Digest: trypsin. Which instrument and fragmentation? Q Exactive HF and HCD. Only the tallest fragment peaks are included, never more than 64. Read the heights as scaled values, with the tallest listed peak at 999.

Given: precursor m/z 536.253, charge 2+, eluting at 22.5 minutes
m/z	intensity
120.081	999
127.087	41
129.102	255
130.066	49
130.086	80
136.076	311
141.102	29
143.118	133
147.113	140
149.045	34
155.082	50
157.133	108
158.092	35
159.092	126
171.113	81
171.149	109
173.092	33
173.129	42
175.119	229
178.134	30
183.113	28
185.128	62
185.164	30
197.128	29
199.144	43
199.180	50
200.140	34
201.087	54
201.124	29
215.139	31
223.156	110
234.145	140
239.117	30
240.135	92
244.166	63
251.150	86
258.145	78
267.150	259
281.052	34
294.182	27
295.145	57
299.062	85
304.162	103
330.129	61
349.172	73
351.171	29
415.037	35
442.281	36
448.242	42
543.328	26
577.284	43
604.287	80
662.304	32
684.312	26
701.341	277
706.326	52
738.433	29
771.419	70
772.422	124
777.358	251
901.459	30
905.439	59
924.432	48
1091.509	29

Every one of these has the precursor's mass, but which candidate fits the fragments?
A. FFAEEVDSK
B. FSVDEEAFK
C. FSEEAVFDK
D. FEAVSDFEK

FFAEEVDSK, choice A.

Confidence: firm
Peaks accounted for:
147.113	y1+
234.145	y2+
349.172	y3+
448.242	y4+
577.284	y5+
706.326	y6+
777.358	y7+
924.432	y8+
295.145	b2+
129.102	y1-H2O+
130.086	y1-NH3+
267.150	a2+
330.129	internal AEE
120.081	immonium F